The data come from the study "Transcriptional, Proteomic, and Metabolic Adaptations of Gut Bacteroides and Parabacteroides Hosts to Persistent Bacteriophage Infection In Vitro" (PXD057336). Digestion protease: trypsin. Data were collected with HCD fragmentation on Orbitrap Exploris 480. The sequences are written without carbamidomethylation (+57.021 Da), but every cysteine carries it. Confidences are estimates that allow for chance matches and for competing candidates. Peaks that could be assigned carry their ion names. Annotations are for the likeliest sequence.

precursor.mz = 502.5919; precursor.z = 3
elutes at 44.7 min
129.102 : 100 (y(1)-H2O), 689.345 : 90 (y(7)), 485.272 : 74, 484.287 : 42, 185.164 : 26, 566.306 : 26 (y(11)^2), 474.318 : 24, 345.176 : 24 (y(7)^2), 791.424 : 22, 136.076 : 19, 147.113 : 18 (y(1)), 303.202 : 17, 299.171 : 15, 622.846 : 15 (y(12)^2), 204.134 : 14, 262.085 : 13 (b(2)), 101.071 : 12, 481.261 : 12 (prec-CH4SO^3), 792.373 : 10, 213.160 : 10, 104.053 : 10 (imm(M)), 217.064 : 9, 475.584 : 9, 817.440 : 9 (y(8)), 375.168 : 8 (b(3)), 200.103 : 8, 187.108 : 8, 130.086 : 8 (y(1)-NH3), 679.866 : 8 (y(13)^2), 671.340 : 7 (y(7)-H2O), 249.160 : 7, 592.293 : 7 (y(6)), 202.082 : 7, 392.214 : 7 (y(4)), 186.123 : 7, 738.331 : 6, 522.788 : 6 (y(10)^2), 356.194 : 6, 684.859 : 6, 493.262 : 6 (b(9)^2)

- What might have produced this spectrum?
  M[Oxidation]NLSNLKPAEGSTK, probability 99%

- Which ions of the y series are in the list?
  y1, y4, y6, y7, y8, y10, y11, y12 and y13.